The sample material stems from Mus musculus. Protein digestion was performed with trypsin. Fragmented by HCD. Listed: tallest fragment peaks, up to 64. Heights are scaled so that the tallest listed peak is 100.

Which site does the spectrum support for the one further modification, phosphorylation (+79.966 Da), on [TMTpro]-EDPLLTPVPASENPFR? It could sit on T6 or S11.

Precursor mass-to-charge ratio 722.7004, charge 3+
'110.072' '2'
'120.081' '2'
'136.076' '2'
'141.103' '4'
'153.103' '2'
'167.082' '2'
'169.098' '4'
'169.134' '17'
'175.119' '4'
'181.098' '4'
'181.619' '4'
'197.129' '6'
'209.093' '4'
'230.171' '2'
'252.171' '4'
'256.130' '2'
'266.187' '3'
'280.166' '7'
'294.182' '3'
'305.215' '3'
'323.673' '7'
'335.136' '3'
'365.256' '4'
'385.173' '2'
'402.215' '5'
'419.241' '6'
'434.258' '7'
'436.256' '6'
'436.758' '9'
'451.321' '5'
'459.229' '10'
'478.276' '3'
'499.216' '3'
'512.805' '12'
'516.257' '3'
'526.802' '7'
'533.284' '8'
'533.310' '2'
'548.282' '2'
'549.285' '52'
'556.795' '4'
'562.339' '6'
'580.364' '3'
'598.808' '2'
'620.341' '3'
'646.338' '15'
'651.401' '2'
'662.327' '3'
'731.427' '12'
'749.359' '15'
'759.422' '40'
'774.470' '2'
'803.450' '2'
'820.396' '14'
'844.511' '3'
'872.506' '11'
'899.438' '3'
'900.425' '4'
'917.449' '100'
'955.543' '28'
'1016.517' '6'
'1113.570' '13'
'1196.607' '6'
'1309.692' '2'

The site that agrees with y6 at 749.359, y7 at 820.396 and y8 at 917.449 is T6 and not S11. The modification is located at T6, i.e. [TMTpro]-EDPLLT[Phospho]PVPASENPFR.

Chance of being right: 99%
Fragment ions:
120.081 F immonium
141.103 int PA-28
169.098 int PA
169.134 int PV-28
175.119 y1
197.129 int PV
256.130 int PAS
294.182 int PVP
305.215 intact tag
385.173 int PASE
402.215 y3-17
419.241 y3
434.258 b1
459.229 y8^2
499.216 int PASEN
516.257 y4-17
533.284 y4
548.282 y10-18^2
549.285 b2
598.808 y11-98^2
646.338 b3
662.327 y5
731.427 a4
749.359 y6
759.422 b4
820.396 y7
844.511 a5
872.506 b5
899.438 y8-18
900.425 y8-17
917.449 y8
955.543 b6-98
1016.517 y9
1113.570 y10
1196.607 y11-98
1309.692 y12-98